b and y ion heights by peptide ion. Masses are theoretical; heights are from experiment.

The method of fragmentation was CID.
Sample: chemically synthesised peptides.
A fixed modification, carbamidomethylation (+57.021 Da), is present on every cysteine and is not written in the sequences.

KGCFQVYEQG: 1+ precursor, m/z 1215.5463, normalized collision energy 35
493.223,7 b4
496.204,2 y4
595.272,2 y5
621.281,14 b5
720.350,63 b6
723.331,3 y6
870.399,3 y7
883.413,62 b7
1012.456,100 b8
1030.430,2 y8
1087.451,9 y9
1140.514,91 b9

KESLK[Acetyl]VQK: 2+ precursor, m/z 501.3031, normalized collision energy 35
147.113,9 y1
258.145,6 b2
314.687,1 b5^2+
329.218,1 y5^2+
345.177,2 b3
364.221,1 b6^2+
372.734,5 y6^2+
374.240,6 y3
428.250,17 b7^2+
437.256,5 y7^2+
458.261,3 b4
628.366,6 b5
727.435,6 b6
744.461,50 y6
855.493,55 b7
873.504,100 y7

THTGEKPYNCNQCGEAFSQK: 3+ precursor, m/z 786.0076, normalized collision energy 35
239.114,10 b2
340.162,3 b3
362.203,7 y3
509.272,6 y4
526.226,2 b5
580.309,11 y5
584.756,2 y10^2+
651.780,3 b11^2+
654.321,3 b6
664.772,2 y11^2+
709.352,3 y6
715.810,8 b12^2+
721.793,4 y12^2+
766.373,16 y7
851.851,10 y14^2+
888.857,7 b15^2+
914.437,2 b8
915.898,8 y15^2+
924.375,5 b16^2+
926.404,14 y8
980.420,4 y16^2+
997.910,6 b17^2+
1008.931,64 y17^2+
1028.480,2 b9
1041.426,6 b18^2+
1054.462,4 y9
1059.454,100 y18^2+
1105.455,5 b19^2+
1168.505,4 y10
1328.536,1 y11
1702.695,2 y14

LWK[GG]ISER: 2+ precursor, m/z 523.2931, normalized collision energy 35
175.119,4 y1
300.171,32 b2
304.162,6 y2
371.716,1 b5^2+
373.711,17 y5^2+
391.194,35 y3
436.237,2 b6^2+
466.751,73 y6^2+
504.278,68 y4
542.309,43 b3
655.393,18 b4
742.425,4 b5
746.416,100 y5
871.467,5 b6
932.495,3 y6

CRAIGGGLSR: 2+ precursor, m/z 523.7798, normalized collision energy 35
175.119,23 y1
245.143,14 y5^2+
262.151,9 y2
317.139,20 b2
375.235,6 y3
388.176,9 b3
393.208,6 b8^2+
432.257,9 y4
436.724,14 b9^2+
443.764,23 y9^2+
489.278,14 y5
501.260,100 b4
546.299,63 y6
558.282,6 b5
615.303,9 b6
659.383,46 y7
672.325,17 b7
730.421,71 y8
785.409,43 b8
872.441,37 b9

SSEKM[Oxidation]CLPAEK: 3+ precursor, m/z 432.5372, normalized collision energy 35
147.113,4 y1
175.071,8 b2
222.626,8 y4^2+
276.155,2 y2
290.126,1 b5^2+
304.114,1 b3
347.193,3 y3
359.184,2 y6^2+
370.141,13 b6^2+
426.683,24 b7^2+
444.245,100 y4
475.210,1 b8^2+
496.749,10 y8^2+
557.329,4 y5
561.270,70 y9^2+
575.249,5 b10^2+
579.244,3 b5
604.786,13 y10^2+
717.360,1 y6
739.275,8 b6
852.359,3 b7

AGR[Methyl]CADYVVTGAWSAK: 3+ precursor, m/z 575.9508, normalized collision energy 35
218.150,2 y2
299.183,1 b3
305.182,6 y3
323.142,2 b6^2+
360.687,9 y7^2+
404.674,12 b7^2+
410.222,23 y8^2+
454.208,89 b8^2+
459.213,6 b4
459.756,2 y9^2+
491.261,13 y4
503.742,66 b9^2+
530.250,4 b5
541.287,6 y10^2+
554.266,100 b10^2+
562.298,13 y5
582.777,3 b11^2+
598.801,1 y11^2+
618.296,15 b12^2+
619.320,73 y6
645.277,7 b6
711.335,8 b13^2+
714.335,1 y13^2+
720.367,76 y7
754.851,6 b14^2+
790.370,8 b15^2+
799.393,3 y14^2+
808.341,9 b7
819.436,45 y8
907.409,23 b8
918.504,3 y9
1006.477,5 b9